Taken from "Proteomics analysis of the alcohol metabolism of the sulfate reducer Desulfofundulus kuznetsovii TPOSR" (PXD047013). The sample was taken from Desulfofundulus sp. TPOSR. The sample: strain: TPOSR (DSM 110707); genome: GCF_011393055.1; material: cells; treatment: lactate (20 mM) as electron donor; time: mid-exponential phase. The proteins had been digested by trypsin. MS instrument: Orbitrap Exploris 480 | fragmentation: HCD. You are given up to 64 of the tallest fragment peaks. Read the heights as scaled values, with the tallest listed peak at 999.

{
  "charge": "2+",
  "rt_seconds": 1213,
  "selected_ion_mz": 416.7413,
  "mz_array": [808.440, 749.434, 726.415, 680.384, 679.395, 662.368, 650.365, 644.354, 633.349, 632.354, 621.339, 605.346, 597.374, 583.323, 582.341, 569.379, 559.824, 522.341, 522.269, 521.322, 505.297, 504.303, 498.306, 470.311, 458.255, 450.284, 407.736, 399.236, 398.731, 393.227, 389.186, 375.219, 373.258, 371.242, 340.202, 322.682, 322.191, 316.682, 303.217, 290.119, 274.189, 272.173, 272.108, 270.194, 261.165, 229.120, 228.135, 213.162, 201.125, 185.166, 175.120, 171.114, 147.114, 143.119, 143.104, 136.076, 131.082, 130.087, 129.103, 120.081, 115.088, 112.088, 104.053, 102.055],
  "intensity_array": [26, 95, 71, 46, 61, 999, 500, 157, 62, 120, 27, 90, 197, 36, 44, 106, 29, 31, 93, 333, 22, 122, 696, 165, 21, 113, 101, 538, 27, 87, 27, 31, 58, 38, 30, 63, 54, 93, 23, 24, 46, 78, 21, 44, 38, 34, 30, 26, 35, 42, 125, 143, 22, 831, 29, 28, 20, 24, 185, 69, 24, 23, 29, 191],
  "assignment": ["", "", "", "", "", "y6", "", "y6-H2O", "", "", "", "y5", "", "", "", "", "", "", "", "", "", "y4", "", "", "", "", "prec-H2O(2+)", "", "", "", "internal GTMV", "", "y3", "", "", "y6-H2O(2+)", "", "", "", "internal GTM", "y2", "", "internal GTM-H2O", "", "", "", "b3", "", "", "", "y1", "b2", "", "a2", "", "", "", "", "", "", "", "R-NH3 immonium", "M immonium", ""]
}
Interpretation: GIGTMVVR
Reliability: 0.99
Could also be: none
Molecular formula: C35H65N11O10S
Calculated monoisotopic mass: 831.4637 Da
Precursor error: +5.3 ppm
Measured neutral mass: 831.468 Da
Looks chimeric with: RLEVVEAFRK (3+), giving 147.114 = y1, 270.194 = b2, 303.217 = y2, 399.236 = b3, 450.284 = y3, 498.306 = b4, 521.322 = y4, 597.374 = b5, 650.365 = y5, 726.415 = b6, 749.434 = y6